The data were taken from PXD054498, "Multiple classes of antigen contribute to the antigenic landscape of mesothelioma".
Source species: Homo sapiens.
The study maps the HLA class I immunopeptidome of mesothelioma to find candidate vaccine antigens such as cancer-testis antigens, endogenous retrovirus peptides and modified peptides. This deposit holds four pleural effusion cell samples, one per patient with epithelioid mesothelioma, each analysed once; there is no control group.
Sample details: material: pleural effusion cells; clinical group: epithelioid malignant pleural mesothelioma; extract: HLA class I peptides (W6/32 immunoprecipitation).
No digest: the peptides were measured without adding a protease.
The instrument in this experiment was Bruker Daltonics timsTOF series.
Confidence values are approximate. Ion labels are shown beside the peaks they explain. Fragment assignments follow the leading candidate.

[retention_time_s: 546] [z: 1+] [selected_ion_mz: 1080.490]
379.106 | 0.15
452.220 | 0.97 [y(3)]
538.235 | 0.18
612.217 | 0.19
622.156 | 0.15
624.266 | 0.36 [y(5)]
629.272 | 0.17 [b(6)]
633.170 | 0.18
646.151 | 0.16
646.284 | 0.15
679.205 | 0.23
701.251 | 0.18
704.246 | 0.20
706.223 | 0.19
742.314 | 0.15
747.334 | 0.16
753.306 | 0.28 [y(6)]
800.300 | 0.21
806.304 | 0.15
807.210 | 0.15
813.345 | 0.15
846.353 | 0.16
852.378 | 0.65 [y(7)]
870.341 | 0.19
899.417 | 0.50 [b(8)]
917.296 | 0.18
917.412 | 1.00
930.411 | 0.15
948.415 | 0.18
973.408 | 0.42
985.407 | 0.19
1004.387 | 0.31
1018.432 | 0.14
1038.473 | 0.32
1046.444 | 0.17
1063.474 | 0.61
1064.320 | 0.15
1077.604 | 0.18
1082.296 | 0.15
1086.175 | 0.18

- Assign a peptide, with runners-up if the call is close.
  VEVEGDNRY (confidence 99%)

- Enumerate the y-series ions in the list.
  y3, y5, y6 and y7.

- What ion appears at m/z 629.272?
  The signal at m/z 629.272 is annotated b(6): the first 6 residues (VEVEGD), charge 1+.

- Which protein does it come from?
  Dolichyl-diphosphooligosaccharide--protein glycosyltransferase subunit 2 (RPN2, P04844), residues 350 to 358.

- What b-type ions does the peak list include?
  b6 and b8.